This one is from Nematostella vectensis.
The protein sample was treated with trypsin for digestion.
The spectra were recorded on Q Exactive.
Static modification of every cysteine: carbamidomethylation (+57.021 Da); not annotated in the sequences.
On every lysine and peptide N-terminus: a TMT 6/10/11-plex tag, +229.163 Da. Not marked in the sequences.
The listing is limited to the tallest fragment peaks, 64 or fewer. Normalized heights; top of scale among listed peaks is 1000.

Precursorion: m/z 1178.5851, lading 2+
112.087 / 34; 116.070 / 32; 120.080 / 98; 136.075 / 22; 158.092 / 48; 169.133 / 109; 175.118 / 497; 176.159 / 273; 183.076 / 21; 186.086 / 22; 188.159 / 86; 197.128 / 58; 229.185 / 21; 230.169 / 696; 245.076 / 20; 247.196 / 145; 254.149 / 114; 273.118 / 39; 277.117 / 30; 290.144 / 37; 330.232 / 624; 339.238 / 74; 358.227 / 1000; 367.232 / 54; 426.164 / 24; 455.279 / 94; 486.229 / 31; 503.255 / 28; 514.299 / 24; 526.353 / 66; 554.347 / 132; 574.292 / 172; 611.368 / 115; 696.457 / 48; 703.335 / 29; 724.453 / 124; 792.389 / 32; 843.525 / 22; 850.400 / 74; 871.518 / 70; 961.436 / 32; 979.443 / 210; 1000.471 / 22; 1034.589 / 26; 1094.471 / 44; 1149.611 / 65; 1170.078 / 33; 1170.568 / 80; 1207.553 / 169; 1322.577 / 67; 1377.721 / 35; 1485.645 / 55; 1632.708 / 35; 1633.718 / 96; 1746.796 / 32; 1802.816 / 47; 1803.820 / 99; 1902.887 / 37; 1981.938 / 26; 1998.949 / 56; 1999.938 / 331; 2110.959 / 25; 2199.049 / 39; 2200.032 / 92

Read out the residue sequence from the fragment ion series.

Neutral mass 2355.156 Da (precursor m/z 1178.5851, 2+).

y series read C-terminus first; origin at water plus a proton (19.018):
y1 175.118: +156.100 = R
y2 290.144: +115.026 = D
y4 503.255: +213.111 = perhaps G + R, or N + V (order unknown)
y5 574.292: +71.037 = A
y6 703.335: +129.043 = E
y7 850.400: +147.065 = F
y8 979.443: +129.043 = E
y9 1094.471: +115.028 = D
y10 1207.553: +113.082 = L/I
y11 1322.577: +115.024 = D
y12 1485.645: +163.068 = Y
y13 1632.708: +147.063 = F
y15 1802.816: +170.108 = perhaps A + V, or G + L/I (order unknown)
y17 1998.949: +196.133 = perhaps P + V (order unknown)
From the end of the y ladder to the whole peptide (MH+): 357.21 = Q with the terminal +229.16

The b ladder begins at 1.007 (a proton) and is read from the N-terminus:
b1 358.227: +357.220 = Q with the terminal +229.16
b2 455.279: +97.052 = P
b3 554.347: +99.068 = V
b4 611.368: +57.021 = G
b5 724.453: +113.085 = L/I
b6 871.518: +147.065 = F
b7 1034.589: +163.071 = Y
b8 1149.611: +115.022 = D
b10 1377.721: +228.110 = perhaps D + L/I, or E + V, or M + P (order unknown)

What the steps support is QPVGLFYDLDEFEA<gap 213.111>DR; they leave the rest open. Each L may be isoleucine.

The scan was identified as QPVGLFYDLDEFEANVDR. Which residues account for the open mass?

Gap 213.111 -> NV (213.111)
Total: 2355.159 Da calculated, 2355.156 Da from the precursor.

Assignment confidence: 0.99
Assigned peaks:
R-NH3 immonium 112.09
F immonium 120.08
Y immonium 136.08
y1-NH3 158.09
internal PV-CO 169.13
y1 175.12
internal AN 186.09
internal PV 197.13
intact tag 230.17
internal DE 245.08
internal PVG 254.15
y2-NH3 273.12
internal EF 277.12
y2 290.14
a1 330.23
b1 358.23
internal PVGL 367.23
internal FYD 426.16
b2 455.28
y4-NH3 486.23
y4 503.26
internal PVGLF 514.30
a3 526.35
b3 554.35
y5 574.29
b4 611.37
a5 696.46
y6 703.34
b5 724.45
a6 843.53
y7 850.40
b6 871.52
y8-H2O 961.44
y8 979.44
b7 1034.59
y9 1094.47
b8 1149.61
parent-NH3++ 1170.08
y10 1207.55
y11 1322.58
b10 1377.72
y12 1485.65
y13 1632.71
y15 1802.82
y15 iso1 1803.82
y17 1998.95